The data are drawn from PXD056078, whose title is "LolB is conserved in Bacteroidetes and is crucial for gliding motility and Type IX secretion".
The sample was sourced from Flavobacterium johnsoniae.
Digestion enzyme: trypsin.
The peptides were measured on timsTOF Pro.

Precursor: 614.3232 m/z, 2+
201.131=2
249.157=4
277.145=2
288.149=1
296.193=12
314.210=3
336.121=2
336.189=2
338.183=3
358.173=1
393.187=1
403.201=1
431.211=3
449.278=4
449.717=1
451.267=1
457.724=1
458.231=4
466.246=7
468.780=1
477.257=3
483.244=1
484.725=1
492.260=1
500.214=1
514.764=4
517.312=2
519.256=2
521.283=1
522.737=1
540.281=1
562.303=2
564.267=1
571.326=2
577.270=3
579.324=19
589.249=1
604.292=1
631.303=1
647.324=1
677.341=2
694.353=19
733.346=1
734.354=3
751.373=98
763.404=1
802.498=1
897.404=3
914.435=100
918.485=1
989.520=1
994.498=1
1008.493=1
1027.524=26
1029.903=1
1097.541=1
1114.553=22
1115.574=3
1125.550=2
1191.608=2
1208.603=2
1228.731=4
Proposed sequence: LSLYGDLQYR
How sure: 0.99
Modifications: none
Molecular formula: C56H86N14O17
Calculated monoisotopic mass: 1226.6295 Da
Protein match: Iron complex outermembrane recepter protein (SAMN05444388_101342, A0A1M5GBK5)
Residues: 440-449
Species: Flavobacterium johnsoniae
Precursor neutral mass: 1226.632 Da
Order not shown by the fragments: Y9-R10
Peak labels:
296.193,b3-H2O
314.210,b3
336.121,YGD internal
338.183,y2
457.724,y7^2
466.246,y3
562.303,y4-NH3
579.324,y4
631.303,b6-H2O
694.353,y5
734.354,y6-NH3
751.373,y6
897.404,y7-NH3
914.435,y7
1027.524,y8
1097.541,y9-NH3
1114.553,y9